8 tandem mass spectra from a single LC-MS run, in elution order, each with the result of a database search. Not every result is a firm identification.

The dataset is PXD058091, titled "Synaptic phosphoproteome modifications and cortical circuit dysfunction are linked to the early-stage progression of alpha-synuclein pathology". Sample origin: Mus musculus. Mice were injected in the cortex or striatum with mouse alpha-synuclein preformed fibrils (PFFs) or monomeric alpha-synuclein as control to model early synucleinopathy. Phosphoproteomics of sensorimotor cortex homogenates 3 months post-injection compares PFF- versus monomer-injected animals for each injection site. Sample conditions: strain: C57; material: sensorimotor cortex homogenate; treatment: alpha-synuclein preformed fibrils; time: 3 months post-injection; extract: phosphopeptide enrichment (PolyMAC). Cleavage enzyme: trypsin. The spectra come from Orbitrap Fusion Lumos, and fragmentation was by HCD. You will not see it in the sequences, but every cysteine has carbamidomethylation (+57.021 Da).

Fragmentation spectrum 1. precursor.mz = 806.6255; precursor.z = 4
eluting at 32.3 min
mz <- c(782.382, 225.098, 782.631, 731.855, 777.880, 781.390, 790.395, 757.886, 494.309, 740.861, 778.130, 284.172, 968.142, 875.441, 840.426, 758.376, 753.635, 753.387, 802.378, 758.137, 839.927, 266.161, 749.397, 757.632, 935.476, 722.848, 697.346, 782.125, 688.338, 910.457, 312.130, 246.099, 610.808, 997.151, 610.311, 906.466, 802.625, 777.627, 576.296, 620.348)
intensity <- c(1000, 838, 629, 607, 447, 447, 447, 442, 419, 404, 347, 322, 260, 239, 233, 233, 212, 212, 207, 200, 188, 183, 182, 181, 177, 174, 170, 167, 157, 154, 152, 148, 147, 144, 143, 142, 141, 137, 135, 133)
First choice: HSSPVGRPSVGSASSSVVASTS(ph)GSKEGS(ph)PLHK (0.30) / HSSPVGRPSVGSASSSVVASTSGS(ph)KEGS(ph)PLHK (0.20) / HSSPVGRPSVGSASSSVVAS(ph)TSGSKEGS(ph)PLHK (0.20) / HSSPVGRPSVGSASSSVVAST(ph)SGSKEGS(ph)PLHK (0.15)
Annotated peaks (top candidate): 225.098 (b2+); 266.161 (y2-H2O+); 284.172 (y2+); 312.130 (b3+); 494.309 (y4+); 610.311 (b13++); 610.808 (b13++ M+1); 620.348 (y6-H3PO4+); 688.338 (b15-H2O++); 697.346 (b15++); 731.855 (b16-H2O++); 740.861 (b16++); 749.397 (y7-H3PO4+); 781.390 (b17-H2O++); 782.125 (prec-H3PO4++++); 790.395 (b17++); 839.927 (b18++); 840.426 (b18++ M+1); 875.441 (b19++); 910.457 (b20-NH3++)

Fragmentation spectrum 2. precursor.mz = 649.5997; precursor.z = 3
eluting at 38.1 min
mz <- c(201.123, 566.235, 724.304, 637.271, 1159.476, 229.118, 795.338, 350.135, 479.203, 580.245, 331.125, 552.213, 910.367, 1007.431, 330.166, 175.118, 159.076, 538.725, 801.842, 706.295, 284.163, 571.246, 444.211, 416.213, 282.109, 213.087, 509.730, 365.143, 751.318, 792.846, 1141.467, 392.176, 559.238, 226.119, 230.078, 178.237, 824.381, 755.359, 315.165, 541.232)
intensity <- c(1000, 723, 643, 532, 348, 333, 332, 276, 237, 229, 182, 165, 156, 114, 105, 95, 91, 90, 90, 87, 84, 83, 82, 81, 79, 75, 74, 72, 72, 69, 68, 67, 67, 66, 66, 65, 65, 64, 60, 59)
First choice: DLTGGDLTS(ph)PDASASSCGR (0.95)
Modified residues: phosphorylation on S9
Error: +2.5 ppm
Bonds covered: 13 of 18
Taxon: Mus musculus
Stretches of unproven order: D1-L2, L7-S9, C17-G18
Annotated peaks: 159.076 (int. TG); 175.118 (y1+); 201.123 (a2+); 213.087 (int. PD); 229.118 (b2+); 230.078 (int. GGD); 330.166 (b3+); 331.125 (int. TGGD); 392.176 (y3+); 416.213 (a5+); 444.211 (b5+); 479.203 (y4+); 538.725 (y11-H3PO4++); 541.232 (b6-H2O+); 559.238 (b6+); 566.235 (y5+); 637.271 (y6+); 706.295 (y7-H2O+); 724.304 (y7+); 755.359 (b8-H2O+); 795.338 (y8+); 910.367 (y9+); 1007.431 (y10+)

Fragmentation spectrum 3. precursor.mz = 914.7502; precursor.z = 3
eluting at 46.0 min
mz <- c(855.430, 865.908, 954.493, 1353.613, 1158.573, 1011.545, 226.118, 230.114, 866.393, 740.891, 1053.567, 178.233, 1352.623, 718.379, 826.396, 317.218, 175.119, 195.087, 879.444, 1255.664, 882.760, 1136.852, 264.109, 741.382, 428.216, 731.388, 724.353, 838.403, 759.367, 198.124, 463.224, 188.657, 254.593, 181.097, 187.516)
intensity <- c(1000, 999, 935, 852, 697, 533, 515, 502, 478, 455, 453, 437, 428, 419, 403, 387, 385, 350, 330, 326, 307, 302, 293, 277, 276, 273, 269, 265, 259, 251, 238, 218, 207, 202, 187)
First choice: KS(ph)SSS(ph)VHLM(ox)EPQTTVVHNATDGIK (0.25) / KS(ph)SS(ph)SVHLM(ox)EPQTTVVHNATDGIK (0.20) / KS(ph)S(ph)SSVHLM(ox)EPQTTVVHNATDGIK (0.20) / KSSS(ph)S(ph)VHLM(ox)EPQTTVVHNATDGIK (0.10)
Annotated peaks (top candidate): 198.124 (b2-H3PO4+); 317.218 (y3+); 428.216 (y8++); 718.379 (y7+); 740.891 (y14++); 838.403 (y8-NH3+); 855.430 (y8+); 954.493 (y9+); 1053.567 (y10+); 1255.664 (y12+)

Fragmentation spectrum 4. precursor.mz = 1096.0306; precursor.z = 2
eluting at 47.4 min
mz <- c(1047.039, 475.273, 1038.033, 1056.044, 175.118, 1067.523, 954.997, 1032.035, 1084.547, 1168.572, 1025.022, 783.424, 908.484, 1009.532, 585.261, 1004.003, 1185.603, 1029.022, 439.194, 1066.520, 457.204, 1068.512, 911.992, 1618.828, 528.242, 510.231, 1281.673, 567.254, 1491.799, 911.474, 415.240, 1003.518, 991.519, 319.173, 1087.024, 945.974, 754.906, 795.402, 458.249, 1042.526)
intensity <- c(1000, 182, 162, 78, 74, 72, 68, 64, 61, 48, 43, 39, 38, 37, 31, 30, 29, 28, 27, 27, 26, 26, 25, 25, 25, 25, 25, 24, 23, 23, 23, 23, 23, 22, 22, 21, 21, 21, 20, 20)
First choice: SPSGGAAGPLLTPS(ph)QSLDGSRR (0.50) / SPSGGAAGPLLTPSQS(ph)LDGSRR (0.45)
Taxon: Mus musculus
Annotated peaks (top candidate): 175.118 (y1+); 439.194 (b6-H2O+); 457.204 (b6+); 458.249 (y4-NH3+); 475.273 (y4+); 510.231 (b7-H2O+); 528.242 (b7+); 567.254 (b8-H2O+); 585.261 (b8+); 754.906 (y14-H3PO4++); 783.424 (y15-H3PO4++); 795.402 (b10+); 908.484 (b11+); 911.474 (y19-H3PO4++); 954.997 (y20-H3PO4++); 991.519 (b12-H2O+); 1003.518 (y21-H3PO4++); 1009.532 (b12+); 1047.039 (prec-H3PO4++); 1084.547 (y10-H3PO4+); 1087.024 (prec-H2O++); 1185.603 (y11-H3PO4+)

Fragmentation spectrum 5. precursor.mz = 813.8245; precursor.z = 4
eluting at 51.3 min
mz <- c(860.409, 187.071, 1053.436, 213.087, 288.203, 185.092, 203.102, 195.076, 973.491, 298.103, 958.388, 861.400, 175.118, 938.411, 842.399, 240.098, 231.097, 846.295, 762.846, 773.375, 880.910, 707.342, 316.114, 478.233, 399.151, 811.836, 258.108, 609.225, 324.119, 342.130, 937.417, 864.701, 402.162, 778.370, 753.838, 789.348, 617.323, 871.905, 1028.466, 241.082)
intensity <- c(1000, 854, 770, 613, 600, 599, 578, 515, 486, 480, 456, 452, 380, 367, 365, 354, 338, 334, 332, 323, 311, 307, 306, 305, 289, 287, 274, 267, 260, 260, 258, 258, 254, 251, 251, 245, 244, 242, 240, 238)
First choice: ETEGEEQAQYMHVGS(ph)CQHLSSS(ph)AEELR (0.40) / ETEGEEQAQYMHVGS(ph)CQHLSS(ph)SAEELR (0.40)
Taxon: Mus musculus
Annotated peaks (top candidate): 175.118 (y1+); 203.102 (a2+); 213.087 (b2-H2O+); 231.097 (b2+); 288.203 (y2+); 298.103 (int. EGE-H2O); 316.114 (int. EGE); 342.130 (b3-H2O+); 399.151 (b4-H2O+); 617.323 (y5+); 773.375 (y7-H3PO4+); 811.836 (y14-H3PO4++); 860.409 (y8-H3PO4+); 958.388 (y8+); 973.491 (y9-H3PO4+)

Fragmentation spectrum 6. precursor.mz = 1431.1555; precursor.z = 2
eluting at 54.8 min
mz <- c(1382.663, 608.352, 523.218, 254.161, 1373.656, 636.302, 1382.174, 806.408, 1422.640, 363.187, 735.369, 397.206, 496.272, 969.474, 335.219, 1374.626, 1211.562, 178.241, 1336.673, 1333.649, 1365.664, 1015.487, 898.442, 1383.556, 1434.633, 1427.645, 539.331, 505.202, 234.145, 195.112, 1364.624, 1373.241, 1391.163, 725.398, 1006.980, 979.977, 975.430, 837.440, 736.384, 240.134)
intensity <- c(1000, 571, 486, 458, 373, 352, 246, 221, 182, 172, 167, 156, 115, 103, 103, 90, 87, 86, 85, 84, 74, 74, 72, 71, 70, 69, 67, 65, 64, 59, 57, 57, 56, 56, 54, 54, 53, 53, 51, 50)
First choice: RPVSVS(ph)PSSSQEISENQYAVICSEK (0.80)
Annotated peaks: 254.161 (b2+); 335.219 (b3-H2O+); 363.187 (y3+); 505.202 (y4-H2O+); 523.218 (y4+); 539.331 (b5+); 608.352 (b6-H3PO4+); 636.302 (y5+); 735.369 (y6+); 806.408 (y7+); 969.474 (y8+); 1211.562 (y10+); 1382.174 (prec-H3PO4++); 1422.640 (prec-NH3++); 1427.645 (y12+)

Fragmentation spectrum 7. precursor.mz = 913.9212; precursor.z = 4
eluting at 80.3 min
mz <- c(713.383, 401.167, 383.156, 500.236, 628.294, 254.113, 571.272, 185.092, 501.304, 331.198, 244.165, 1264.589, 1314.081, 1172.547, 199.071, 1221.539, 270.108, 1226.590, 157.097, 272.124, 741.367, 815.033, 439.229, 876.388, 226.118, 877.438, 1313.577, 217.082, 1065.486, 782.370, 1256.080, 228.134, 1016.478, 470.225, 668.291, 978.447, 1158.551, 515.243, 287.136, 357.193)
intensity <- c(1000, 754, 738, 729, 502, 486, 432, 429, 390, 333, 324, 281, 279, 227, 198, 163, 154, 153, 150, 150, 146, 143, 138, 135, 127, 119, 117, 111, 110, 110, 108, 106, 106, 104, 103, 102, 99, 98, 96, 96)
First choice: (ac)-AASEVAGLGAGTPSPSESSALCASKSDES(ph)LPDGLSPK (0.50) / (ac)-AASEVAGLGAGTPSPSESSALCASKS(ph)DESLPDGLSPK (0.20) / (ac)-AASEVAGLGAGTPSPSESS(ph)ALCASKSDESLPDGLSPK (0.05) / (ac)-AASEVAGLGAGTPSPSES(ph)SALCASKSDESLPDGLSPK (0.05)
Annotated peaks (top candidate): 157.097 (a2+); 185.092 (b2+); 199.071 (int. SE-H2O); 217.082 (int. SE); 228.134 (int. VAG); 244.165 (y2+); 254.113 (b3-H2O+); 270.108 (int. PDG); 272.124 (b3+); 287.136 (int. GAGT); 331.198 (y3+); 357.193 (y7++); 383.156 (b4-H2O+); 401.167 (b4+); 470.225 (int. PDGLS); 500.236 (b5+); 501.304 (y5+); 571.272 (b6+); 628.294 (b7+); 713.383 (y7+); 1172.547 (y23-H3PO4++); 1221.539 (y23++); 1226.590 (y12-H3PO4+); 1264.589 (y25-H3PO4++); 1313.577 (y25++); 1314.081 (y25++ M+1)

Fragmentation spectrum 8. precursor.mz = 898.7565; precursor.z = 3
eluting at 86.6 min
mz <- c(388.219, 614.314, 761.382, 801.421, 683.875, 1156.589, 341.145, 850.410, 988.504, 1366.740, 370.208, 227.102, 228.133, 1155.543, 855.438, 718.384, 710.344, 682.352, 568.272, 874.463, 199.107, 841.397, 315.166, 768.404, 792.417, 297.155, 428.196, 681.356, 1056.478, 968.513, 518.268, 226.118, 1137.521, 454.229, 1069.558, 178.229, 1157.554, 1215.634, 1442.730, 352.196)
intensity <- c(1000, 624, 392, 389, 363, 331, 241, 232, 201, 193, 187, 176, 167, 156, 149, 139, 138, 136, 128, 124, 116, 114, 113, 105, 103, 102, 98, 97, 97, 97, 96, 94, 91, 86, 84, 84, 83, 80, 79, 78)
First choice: AVGSMPTAGSAGS(ph)VPENLNLFPEPGSK (0.45) / AVGSMPTAGS(ph)AGSVPENLNLFPEPGSK (0.25) / AVGSMPT(ph)AGSAGSVPENLNLFPEPGSK (0.15)
Taxon: Mus musculus
Annotated peaks (top candidate): 199.107 (int. PT); 227.102 (int. PE); 228.133 (b3+); 297.155 (b4-H2O+); 315.166 (b4+); 341.145 (int. PEN); 370.208 (y4-H2O+); 388.219 (y4+); 428.196 (b5-H2O+); 454.229 (int. PENL); 568.272 (int. PENLN); 614.314 (y6+); 681.356 (int. PENLNL); 761.382 (y7+); 874.463 (y8+); 988.504 (y9+); 1056.478 (b13-H3PO4+); 1155.543 (b14-H3PO4+); 1215.634 (y11+)